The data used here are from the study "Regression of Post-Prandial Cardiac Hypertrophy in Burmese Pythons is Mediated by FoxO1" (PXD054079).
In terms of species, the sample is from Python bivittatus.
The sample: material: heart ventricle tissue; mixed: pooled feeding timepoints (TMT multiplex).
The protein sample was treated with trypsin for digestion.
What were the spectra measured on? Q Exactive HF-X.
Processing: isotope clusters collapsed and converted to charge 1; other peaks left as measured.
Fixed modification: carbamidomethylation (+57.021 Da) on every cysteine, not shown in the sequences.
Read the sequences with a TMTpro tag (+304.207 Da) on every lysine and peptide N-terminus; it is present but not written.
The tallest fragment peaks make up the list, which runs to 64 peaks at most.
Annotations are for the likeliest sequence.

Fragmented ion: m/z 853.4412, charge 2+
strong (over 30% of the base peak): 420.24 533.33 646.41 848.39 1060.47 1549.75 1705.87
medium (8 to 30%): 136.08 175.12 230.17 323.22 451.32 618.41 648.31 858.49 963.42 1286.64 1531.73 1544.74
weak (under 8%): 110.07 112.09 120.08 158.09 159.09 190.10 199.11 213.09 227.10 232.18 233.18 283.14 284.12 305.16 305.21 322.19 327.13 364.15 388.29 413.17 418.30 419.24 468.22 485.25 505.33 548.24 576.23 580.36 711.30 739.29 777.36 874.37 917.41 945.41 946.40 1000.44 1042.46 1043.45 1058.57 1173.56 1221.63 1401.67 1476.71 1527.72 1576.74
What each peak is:
112.09: imm(R-NH3)
120.08: imm(F)
136.08: imm(Y)
158.09: y1-NH3
175.12: y1
213.09: int PN[+0.9840]
284.12: int PN[+0.9840]A
305.16: y2-NH3
305.21: whole tag
322.19: y2
327.13: int YY
364.15: int AEY
413.17: int PN[+0.9840]AE
420.24: b1
468.22: y3-NH3
485.25: y3
505.33: a2
533.33: b2
576.23: int PN[+0.9840]AEY
618.41: a3
646.41: b3
648.31: y4
739.29: int PN[+0.9840]AEYY
777.36: y5
848.39: y6
858.49: b5
945.41: y7-H2O
946.40: y7-NH3
963.42: y7
1042.46: y8-H2O
1043.45: y8-NH3
1058.57: b7
1060.47: y8
1173.56: y9
1221.63: b8
1286.64: y10
1705.87: precursor
Top hit: DLIPN[+0.9840]AEYYFR 99%
PTMs: deamidation on N5 | Theoretical neutral mass: 1704.8684 Da | Precursor error: -0.3 ppm | Explained intensity: 74% | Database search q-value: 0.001 | Protein: Titin (TTN, A0A9F5I8Y1) | Observed mass: 1704.868 Da | Order not fixed by the main ion series: none